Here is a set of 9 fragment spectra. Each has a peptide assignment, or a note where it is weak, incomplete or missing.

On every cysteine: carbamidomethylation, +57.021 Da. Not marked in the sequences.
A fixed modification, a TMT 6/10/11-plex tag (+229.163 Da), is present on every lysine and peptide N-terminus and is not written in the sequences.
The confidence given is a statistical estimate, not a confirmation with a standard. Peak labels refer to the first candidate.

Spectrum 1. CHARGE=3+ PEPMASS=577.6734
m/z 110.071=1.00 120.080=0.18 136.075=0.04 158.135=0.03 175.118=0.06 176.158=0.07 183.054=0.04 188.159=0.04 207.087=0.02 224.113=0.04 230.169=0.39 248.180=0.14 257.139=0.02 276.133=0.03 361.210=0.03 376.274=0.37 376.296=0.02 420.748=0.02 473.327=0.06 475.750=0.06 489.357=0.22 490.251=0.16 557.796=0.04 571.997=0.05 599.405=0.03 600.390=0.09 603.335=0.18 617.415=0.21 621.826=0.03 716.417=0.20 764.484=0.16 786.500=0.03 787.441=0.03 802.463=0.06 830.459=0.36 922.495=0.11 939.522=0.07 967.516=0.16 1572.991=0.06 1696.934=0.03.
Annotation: y1 +K (376.274), y2 +I (489.357), y3 +Q (617.415), y4 +F (764.484), b1 +M (361.210), b2 +E (490.251), b3 +I (603.335), b4 +L (716.417), b5 +N (830.459), b6 +H (967.516), b7(2+) +F (557.796), b8(2+) +Q (621.826), y3-H2O (599.405), y3-NH3 (600.390), b6-NH3(2+) (475.750), a5 (802.463), a6 (939.522), precursor-NH3(3+) (571.997), internal-FQ (276.133), imm. H (110.071), imm. F (120.080), cleaved tag (230.169)
Possible identities:
1) MEILNHFQIK - very strong
Modified residues: only the fixed ones | Cleavages seen: 9 of 9 | Residues whose order the peaks leave open: none

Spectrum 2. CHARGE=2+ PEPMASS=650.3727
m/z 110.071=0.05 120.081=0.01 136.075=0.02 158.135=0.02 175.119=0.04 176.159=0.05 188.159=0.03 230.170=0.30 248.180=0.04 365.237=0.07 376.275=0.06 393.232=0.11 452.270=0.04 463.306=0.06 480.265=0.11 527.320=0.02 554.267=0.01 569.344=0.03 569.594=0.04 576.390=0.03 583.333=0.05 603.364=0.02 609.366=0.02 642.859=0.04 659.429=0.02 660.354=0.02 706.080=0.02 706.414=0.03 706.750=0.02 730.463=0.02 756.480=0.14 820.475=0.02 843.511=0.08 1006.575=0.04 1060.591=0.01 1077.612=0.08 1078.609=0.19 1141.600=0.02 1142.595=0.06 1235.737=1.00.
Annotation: y1 +K (376.275), y2 +S (463.306), y3 +L (576.390), y5 +PM[Oxidation] (820.475), b1 +Y (393.232), b2 +S (480.265), y4-CH4SO (659.429), y5-CH4SO (756.480), y6-CH4SO (843.511), b4-CH4SO (660.354), a1 (365.237), a2 (452.270), imm. Y (136.075), cleaved tag (230.170)
Possible identities:
1) YSPM[Oxidation]LSK - strong
Modified residues: oxidation on M4 | Cleavages seen: 5 of 6 | Residues whose order the peaks leave open: P3-M4

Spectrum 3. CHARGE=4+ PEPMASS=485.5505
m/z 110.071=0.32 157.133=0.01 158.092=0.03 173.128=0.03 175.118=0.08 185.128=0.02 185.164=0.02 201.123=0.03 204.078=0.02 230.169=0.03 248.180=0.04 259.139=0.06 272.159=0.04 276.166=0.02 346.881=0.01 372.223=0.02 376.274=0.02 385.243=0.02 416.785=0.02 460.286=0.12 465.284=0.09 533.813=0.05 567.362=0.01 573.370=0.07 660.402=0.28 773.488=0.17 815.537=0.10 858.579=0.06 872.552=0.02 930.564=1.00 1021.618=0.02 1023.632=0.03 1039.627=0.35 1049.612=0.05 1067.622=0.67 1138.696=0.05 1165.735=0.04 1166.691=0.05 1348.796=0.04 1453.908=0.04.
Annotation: y1 +R (175.118), y2 +T (276.166), y4 +AL (460.286), y5 +L (573.370), y6 +S (660.402), y7 +L (773.488), y8 +V (872.552), b3 +KLD (815.537), b4 +D (930.564), b5 +H (1067.622), b6 +V (1166.691), y1-NH3 (158.092), y2-NH3 (259.139), y3-NH3 (372.223), b5-H2O (1049.612), b8-H2O (1348.796), a5 (1039.627), a6 (1138.696), internal-LA-CO (157.133), internal-LS-CO (173.128), internal-LA (185.128), internal-LS (201.123), internal-SLA (272.159), internal-LSLA (385.243), imm. H (110.071), cleaved tag (230.169)
Possible identities:
1) KLDDHVLSLALTR - very strong
Modified residues: only the fixed ones | Cleavages seen: 9 of 12 | Residues whose order the peaks leave open: K1-D3, A10-L11

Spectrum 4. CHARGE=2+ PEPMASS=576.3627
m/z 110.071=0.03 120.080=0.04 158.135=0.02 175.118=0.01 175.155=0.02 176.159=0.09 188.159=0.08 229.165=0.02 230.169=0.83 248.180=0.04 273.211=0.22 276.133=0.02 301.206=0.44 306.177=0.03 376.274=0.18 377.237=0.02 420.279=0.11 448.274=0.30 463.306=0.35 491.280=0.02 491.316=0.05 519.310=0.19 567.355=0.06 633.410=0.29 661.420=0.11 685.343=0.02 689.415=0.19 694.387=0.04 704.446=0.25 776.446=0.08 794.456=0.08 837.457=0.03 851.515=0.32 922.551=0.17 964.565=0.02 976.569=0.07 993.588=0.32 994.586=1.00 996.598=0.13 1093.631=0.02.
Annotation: y1 +K (376.274), y2 +S (463.306), y4 +GI (633.410), y5 +A (704.446), y6 +F (851.515), b1 +A (301.206), b2 +F (448.274), b3 +A (519.310), b5 +GI (689.415), b6 +S (776.446), a1 (273.211), a2 (420.279), a3 (491.316), a5 (661.420), precursor-H2O(2+) (567.355), internal-FAG (276.133), imm. F (120.080), cleaved tag (230.169)
Possible identities:
1) AFAGISK - moderate

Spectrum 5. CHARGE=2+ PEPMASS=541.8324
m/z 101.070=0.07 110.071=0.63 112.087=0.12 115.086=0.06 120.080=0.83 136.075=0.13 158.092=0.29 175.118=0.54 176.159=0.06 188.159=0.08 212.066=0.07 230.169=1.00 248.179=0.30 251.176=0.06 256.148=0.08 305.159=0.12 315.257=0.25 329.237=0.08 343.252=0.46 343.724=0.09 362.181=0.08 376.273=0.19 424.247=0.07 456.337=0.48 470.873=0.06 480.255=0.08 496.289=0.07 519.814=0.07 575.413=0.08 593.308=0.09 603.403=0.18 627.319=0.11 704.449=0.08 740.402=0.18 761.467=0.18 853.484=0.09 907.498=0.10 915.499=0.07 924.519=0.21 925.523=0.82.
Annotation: y1 +R (175.118), y4 +TGF (480.255), y5 +F (627.319), y6 +L (740.402), b1 +L (343.252), b2 +L (456.337), b3 +F (603.403), b4 +T (704.449), b5 +G (761.467), y1-NH3 (158.092), y2-NH3 (305.159), y3-NH3 (362.181), a1 (315.257), a3 (575.413), imm. R-NH3 (112.087), imm. F (120.080), cleaved tag (230.169)
Possible identities:
1) LLFTGFR - strong
Modified residues: only the fixed ones | Cleavages seen: 6 of 6 | Residues whose order the peaks leave open: none

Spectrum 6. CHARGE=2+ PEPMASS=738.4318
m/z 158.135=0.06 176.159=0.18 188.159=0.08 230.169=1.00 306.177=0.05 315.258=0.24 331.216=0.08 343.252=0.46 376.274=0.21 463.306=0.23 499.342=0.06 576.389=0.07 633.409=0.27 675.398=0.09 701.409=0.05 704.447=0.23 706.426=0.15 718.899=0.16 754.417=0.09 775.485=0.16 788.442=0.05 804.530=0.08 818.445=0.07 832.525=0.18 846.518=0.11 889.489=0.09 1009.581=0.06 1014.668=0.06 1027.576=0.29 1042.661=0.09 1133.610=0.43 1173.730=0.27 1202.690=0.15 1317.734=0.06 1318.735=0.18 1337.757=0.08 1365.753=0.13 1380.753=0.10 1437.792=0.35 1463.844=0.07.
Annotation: y1 +K (376.274), y4 +NPN (701.409), y5 +S (788.442), y8 +PFT (1133.610), b1 +L (343.252), b6 (889.489), a1 (315.258), cleaved tag (230.169)
Possible identities:
1) LPFTSNPNK - strong
Modified residues: only the fixed ones | Cleavages seen: 5 of 8 | Residues whose order the peaks leave open: P2-T4, P7-N8

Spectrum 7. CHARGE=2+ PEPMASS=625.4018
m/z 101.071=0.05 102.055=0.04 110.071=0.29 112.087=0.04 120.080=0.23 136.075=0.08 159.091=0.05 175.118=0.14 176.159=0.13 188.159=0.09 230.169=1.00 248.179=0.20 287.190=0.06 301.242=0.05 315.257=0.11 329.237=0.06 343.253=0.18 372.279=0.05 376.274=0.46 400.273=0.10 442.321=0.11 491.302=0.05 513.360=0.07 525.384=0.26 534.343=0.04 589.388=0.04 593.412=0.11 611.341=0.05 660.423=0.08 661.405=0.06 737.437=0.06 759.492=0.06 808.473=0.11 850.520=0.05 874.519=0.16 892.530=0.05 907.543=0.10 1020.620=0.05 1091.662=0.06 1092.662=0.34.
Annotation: y1 +K (376.274), y2 +D (491.302), y4 +LG (661.405), y5 +F (808.473), y6 +V (907.543), b1 +I (343.253), b2 +V (442.321), b3 +F (589.388), b5 +LG (759.492), b6 +D (874.519), a1 (315.257), imm. F (120.080), cleaved tag (230.169)
Possible identities:
1) IVFLGDK - moderate

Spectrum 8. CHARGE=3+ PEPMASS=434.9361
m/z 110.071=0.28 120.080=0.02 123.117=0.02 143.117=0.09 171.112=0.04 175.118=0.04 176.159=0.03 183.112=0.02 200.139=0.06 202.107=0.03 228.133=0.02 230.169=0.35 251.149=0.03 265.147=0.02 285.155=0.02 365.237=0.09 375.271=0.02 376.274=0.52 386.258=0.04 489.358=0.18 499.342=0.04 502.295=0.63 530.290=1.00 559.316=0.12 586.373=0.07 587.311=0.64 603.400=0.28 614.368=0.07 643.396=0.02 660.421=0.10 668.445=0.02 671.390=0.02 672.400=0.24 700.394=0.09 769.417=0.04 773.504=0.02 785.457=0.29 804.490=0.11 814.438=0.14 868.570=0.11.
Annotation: y1 +K (376.274), y2 +I (489.358), y3 +N (603.400), y4 +G (660.421), y5 +I (773.504), b2 +YH (530.290), b4 +IG (700.394), b5 +N (814.438), y3-NH3 (586.373), y4-NH3 (643.396), a1 (365.237), a2 (502.295), a4 (672.400), internal-IG-CO (143.117), internal-IG (171.112), internal-NI-CO (200.139), internal-NI (228.133), internal-HI (251.149), internal-IGN (285.155), imm. H (110.071), cleaved tag (230.169)
Possible identities:
1) YHIGNIK - weak
2) YHGINIK - weak
More than one peptide fits the precursor and some of the fragments.

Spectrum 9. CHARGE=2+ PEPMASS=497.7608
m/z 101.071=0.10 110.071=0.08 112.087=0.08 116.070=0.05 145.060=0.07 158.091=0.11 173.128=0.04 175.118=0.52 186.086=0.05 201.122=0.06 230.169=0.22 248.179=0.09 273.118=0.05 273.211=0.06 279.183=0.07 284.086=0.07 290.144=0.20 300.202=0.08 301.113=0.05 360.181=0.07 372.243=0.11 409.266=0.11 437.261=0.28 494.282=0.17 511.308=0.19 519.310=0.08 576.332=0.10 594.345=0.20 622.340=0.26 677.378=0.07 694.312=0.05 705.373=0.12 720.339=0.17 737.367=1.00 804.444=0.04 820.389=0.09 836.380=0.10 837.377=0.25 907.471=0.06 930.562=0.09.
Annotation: y1 +R (175.118), y2 +D (290.144), y6 (694.312), b2 +AA (372.243), b3 +F (519.310), b4 +G (576.332), b5 +E (705.373), y1-NH3 (158.091), y2-NH3 (273.118), a1 (273.211), a5 (677.378), imm. R-NH3 (112.087), cleaved tag (230.169)
Possible identities:
1) AAFGEDR - strong
Modified residues: only the fixed ones | Cleavages seen: 6 of 6 | Residues whose order the peaks leave open: none

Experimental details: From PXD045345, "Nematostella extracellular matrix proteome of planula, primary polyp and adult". In terms of species, the sample is from Nematostella vectensis. The enzyme used for digestion was trypsin. The instrument in this experiment was Q Exactive.